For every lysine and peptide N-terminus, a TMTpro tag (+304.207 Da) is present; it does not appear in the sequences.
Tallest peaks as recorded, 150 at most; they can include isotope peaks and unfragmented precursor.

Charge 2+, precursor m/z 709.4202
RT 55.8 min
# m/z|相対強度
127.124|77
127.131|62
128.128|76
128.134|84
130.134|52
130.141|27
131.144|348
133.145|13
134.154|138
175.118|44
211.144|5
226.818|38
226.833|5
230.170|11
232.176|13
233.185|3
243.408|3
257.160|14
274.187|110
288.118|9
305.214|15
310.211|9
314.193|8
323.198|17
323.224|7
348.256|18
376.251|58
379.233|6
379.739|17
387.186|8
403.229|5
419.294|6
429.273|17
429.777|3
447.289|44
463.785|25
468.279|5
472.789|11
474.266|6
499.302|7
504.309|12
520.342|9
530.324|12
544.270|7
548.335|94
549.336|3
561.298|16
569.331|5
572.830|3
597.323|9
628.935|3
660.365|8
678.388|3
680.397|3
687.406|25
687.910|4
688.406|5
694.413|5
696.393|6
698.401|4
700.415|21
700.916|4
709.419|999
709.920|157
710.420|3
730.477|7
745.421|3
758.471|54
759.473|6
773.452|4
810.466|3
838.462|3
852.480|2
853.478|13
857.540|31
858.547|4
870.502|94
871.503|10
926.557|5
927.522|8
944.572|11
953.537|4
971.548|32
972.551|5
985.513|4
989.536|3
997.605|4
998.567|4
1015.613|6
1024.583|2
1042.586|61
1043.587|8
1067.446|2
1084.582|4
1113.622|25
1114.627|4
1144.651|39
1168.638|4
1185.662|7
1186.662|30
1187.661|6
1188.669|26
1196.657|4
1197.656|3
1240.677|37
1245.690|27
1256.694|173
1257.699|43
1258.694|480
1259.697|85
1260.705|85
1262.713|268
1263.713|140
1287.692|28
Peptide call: AATPLVSAEVR [firm]
Elemental formula: C56[13C]7H109N15[15N]2O19; Monoisotopic mass: 1416.8261 Da; Intensity explained: 63%; Stretches of unproven order: none
What each peak is: {"175.12": "y1", "274.19": "y2", "403.23": "y3", "474.27": "y4", "561.30": "y5", "660.37": "y6", "773.45": "y7", "870.50": "y8", "971.55": "y9", "1042.59": "y10", "376.25": "b1", "447.29": "b2", "548.34": "b3", "758.47": "b5", "857.54": "b6", "944.57": "b7", "1015.61": "b8", "1144.65": "b9", "257.16": "y2-NH3", "544.27": "y5-NH3", "853.48": "y8-NH3", "953.54": "y9-H2O", "1024.58": "y10-H2O", "429.27": "b2-H2O", "530.32": "b3-H2O", "926.56": "b7-H2O", "997.61": "b8-H2O", "348.26": "a1", "419.29": "a2", "520.34": "a3", "730.48": "a5", "700.42": "precursor-H2O^2", "709.42": "precursor^2", "288.12": "internal SAE", "310.21": "internal PLV", "387.19": "internal VSAE", "468.28": "internal PLVSA", "597.32": "internal PLVSAE", "305.21": "whole tag", "127.12": "reporter", "127.13": "reporter", "128.13": "reporter", "128.13": "reporter", "130.13": "reporter", "130.14": "reporter", "131.14": "reporter", "133.15": "reporter", "134.15": "reporter", "549.34": "b3 iso1", "700.92": "precursor-H2O^2 iso1", "709.92": "precursor^2 iso1", "710.42": "precursor^2 iso2", "759.47": "b5 iso1", "858.55": "b6 iso1", "871.50": "y8 iso1", "972.55": "y9 iso1", "1043.59": "y10 iso1"}

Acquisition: Proteins were proteolysed with trypsin. Recorded on Orbitrap Fusion Lumos.